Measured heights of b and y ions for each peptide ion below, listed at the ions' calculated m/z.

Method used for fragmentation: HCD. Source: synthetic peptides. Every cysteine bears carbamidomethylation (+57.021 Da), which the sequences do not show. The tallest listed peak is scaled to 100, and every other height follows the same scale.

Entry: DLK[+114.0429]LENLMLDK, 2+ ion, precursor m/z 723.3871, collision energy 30
(147.113 : 9) = y1
(229.118 : 6) = b2
(262.140 : 21) = y2
(375.224 : 19) = y3
(471.256 : 55) = b3
(506.264 : 15) = y4
(584.340 : 11) = b4
(609.332 : 60) = y9²⁺
(619.348 : 6) = y5
(665.874 : 10) = y10²⁺
(713.383 : 4) = b5
(733.391 : 19) = y6
(827.426 : 2) = b6
(862.434 : 54) = y7
(940.510 : 5) = b7
(975.518 : 100) = y8
(1071.550 : 6) = b8
(1184.634 : 2) = b9
(1217.656 : 16) = y9
(1299.661 : 1) = b10

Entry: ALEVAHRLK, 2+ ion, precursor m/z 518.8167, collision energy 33
(147.113 : 8) = y1
(185.128 : 74) = b2
(260.197 : 5) = y2
(277.182 : 4) = y4²⁺
(312.701 : 10) = y5²⁺
(314.171 : 51) = b3
(362.235 : 21) = y6²⁺
(389.222 : 8) = b7²⁺
(413.239 : 10) = b4
(416.298 : 16) = y3
(426.756 : 40) = y7²⁺
(445.764 : 3) = b8²⁺
(483.298 : 30) = y8²⁺
(484.277 : 2) = b5
(553.357 : 48) = y4
(621.336 : 3) = b6
(624.394 : 100) = y5
(723.462 : 69) = y6
(777.437 : 6) = b7
(852.505 : 96) = y7
(890.521 : 3) = b8
(965.589 : 2) = y8

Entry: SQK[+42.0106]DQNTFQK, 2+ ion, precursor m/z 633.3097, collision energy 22
(147.113 : 23) = y1
(216.098 : 64) = b2
(275.171 : 17) = y2
(386.203 : 41) = b3
(422.240 : 19) = y3
(501.230 : 14) = b4
(523.287 : 15) = y4
(525.764 : 53) = y8²⁺
(589.794 : 12) = y9²⁺
(629.289 : 9) = b5
(637.330 : 20) = y5
(743.332 : 7) = b6
(765.389 : 20) = y6
(844.380 : 10) = b7
(880.416 : 71) = y7
(991.448 : 7) = b8
(1050.521 : 100) = y8
(1119.506 : 13) = b9

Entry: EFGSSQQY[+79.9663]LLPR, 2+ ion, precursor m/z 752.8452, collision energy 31
(175.119 : 9) = y1
(272.172 : 100) = y2
(277.118 : 7) = b2
(334.140 : 2) = b3
(385.256 : 35) = y3
(435.218 : 3) = y6²⁺
(498.340 : 20) = y4
(499.247 : 3) = y7²⁺
(542.763 : 5) = y8²⁺
(586.279 : 1) = y9²⁺
(614.790 : 2) = y10²⁺
(688.324 : 3) = y11²⁺
(741.370 : 34) = y5
(869.428 : 24) = y6
(997.487 : 2) = y7
(1084.519 : 32) = y8
(1120.435 : 2) = b9
(1171.551 : 9) = y9
(1228.572 : 29) = y10

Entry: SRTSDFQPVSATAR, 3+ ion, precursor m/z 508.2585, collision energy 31
(175.119 : 11) = y1
(244.140 : 3) = b2
(246.156 : 5) = y2
(274.127 : 2) = b5²⁺
(347.204 : 5) = y3
(347.661 : 12) = b6²⁺
(351.201 : 24) = y7²⁺
(411.691 : 6) = b7²⁺
(418.241 : 10) = y4
(432.220 : 2) = b4
(460.217 : 3) = b8²⁺
(505.273 : 78) = y5
(547.247 : 72) = b5
(604.341 : 17) = y6
(694.315 : 37) = b6
(701.394 : 100) = y7
(822.374 : 40) = b7

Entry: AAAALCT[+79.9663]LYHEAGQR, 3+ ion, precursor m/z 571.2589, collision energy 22
(143.081 : 31) = b2
(175.119 : 2) = y1
(214.119 : 29) = b3
(285.156 : 16) = b4
(398.240 : 9) = b5
(430.704 : 4) = y7²⁺
(431.236 : 2) = y4
(487.246 : 3) = y8²⁺
(577.753 : 4) = y9²⁺
(657.768 : 43) = y10²⁺
(714.310 : 79) = y11²⁺
(749.829 : 74) = y12²⁺
(785.348 : 100) = y13²⁺
(820.866 : 8) = y14²⁺
(860.401 : 5) = y7

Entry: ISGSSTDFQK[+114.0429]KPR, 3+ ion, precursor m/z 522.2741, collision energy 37
(175.119 : 21) = y1
(201.123 : 20) = b2
(272.172 : 100) = y2
(400.267 : 46) = y3
(459.269 : 24) = y6²⁺
(516.783 : 14) = y7²⁺
(567.307 : 23) = y8²⁺
(610.823 : 27) = y9²⁺
(642.405 : 57) = y4
(654.339 : 21) = y10²⁺
(682.849 : 32) = y11²⁺
(726.365 : 54) = y12²⁺
(770.463 : 50) = y5
(917.532 : 60) = y6
(1032.558 : 57) = y7
(1133.606 : 26) = y8
(1220.638 : 13) = y9
(1307.670 : 3) = y10